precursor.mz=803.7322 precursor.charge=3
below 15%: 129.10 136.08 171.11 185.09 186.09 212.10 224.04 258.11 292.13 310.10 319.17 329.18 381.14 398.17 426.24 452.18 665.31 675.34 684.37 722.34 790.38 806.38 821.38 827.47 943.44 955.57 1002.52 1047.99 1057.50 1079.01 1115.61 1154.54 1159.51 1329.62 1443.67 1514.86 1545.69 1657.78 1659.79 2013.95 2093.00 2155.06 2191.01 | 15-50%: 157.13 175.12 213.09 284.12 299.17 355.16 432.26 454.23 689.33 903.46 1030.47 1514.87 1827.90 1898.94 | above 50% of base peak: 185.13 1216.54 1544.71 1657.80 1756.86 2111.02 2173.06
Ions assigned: y1 +R at 175.12, y3 +GS at 319.17, y4 +L at 432.26, y6 +QD at 675.34, y7 +M at 806.38, y8 +H at 943.44, y9 +S at 1030.47, y10 +E at 1159.51, y11 +G at 1216.54, y12 +I at 1329.62, y12++ at 665.31, y13 +N at 1443.67, y13++ at 722.34, y14 +T at 1544.71, y15 +I at 1657.80, y16 +V at 1756.86, y17 +A at 1827.90, y18 +A at 1898.94, y19 +D at 2013.95, y20 +P at 2111.02, b2 +LA at 185.13, b3 +N at 299.17, y20-H2O at 2093.00, a2 at 157.13, int. AV at 171.11, int. PD-CO at 185.09, int. AN at 186.09, int. NP at 212.10, int. PD at 213.09, int. DAA at 258.11, int. PDA at 284.12, int. ITN at 329.18, int. PDAA at 355.16, int. ANPD at 398.17, int. PDAAV at 454.23
First choice: LANPDAAVITNIGESHMQDLGSR (confidence 99%)
Chemical formula: C100H165N31O36S
Error: -0.3 ppm
Explained intensity: 70%
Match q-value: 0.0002
Organism: Bacillus subtilis
Observed mass: 2408.175 Da
Order not shown by the fragments: L1-A2, Q18-D19, G21-S22

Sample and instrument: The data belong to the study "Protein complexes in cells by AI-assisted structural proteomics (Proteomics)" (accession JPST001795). Sampled organism(s): Bacillus subtilis subsp. subtilis str. 168. Sample details: strain: 168. Protease: trypsin. For these measurements the instrument was Q Exactive.